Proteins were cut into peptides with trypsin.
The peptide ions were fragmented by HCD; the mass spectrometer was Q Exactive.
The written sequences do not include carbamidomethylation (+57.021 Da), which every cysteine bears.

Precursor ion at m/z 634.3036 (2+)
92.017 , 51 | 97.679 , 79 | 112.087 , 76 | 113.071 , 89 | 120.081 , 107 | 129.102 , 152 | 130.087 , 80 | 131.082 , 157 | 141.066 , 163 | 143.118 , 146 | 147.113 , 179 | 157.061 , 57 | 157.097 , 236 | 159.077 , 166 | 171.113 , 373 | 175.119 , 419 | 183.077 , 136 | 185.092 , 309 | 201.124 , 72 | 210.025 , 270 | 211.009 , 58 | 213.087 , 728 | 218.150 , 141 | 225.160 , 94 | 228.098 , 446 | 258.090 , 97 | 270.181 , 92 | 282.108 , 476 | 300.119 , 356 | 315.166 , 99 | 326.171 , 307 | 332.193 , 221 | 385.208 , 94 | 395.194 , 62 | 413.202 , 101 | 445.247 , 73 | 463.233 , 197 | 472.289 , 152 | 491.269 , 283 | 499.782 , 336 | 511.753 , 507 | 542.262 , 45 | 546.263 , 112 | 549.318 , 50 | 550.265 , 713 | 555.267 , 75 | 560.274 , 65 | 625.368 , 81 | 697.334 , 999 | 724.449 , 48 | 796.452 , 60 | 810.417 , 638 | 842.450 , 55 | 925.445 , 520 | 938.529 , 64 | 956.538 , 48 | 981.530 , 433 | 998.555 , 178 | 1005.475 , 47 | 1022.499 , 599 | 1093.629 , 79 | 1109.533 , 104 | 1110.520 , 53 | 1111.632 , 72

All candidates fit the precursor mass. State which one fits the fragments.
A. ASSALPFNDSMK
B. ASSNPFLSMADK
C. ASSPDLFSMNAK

C = ASSPDLFSMNAK. Matched b and y fragment ions: 6 for A, 6 for B and 13 for C.

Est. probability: 99%
Labelled peaks: 120.08 is imm. F | 129.10 is y(1)-18 | 130.09 is y(1)-17 | 131.08 is a(2) | 141.07 is b(2)-18 | 147.11 is y(1) | 157.10 is int SP-28 | 159.08 is b(2) | 185.09 is int SP | 201.12 is y(2)-17 | 213.09 is int PD | 218.15 is y(2) | 228.10 is b(3)-18 | 282.11 is int SPD-18 | 300.12 is int SPD | 315.17 is y(3)-17 | 326.17 is int PDL | 332.19 is y(3) | 413.20 is int SPDL | 463.23 is y(4) | 511.75 is y(9)^2 | 546.26 is y(10)-18^2 | 550.27 is y(5) | 555.27 is y(10)^2 | 560.27 is int PDLFS | 697.33 is y(6) | 810.42 is y(7) | 925.45 is y(8) | 1005.48 is y(9)-17 | 1022.50 is y(9) | 1109.53 is y(10)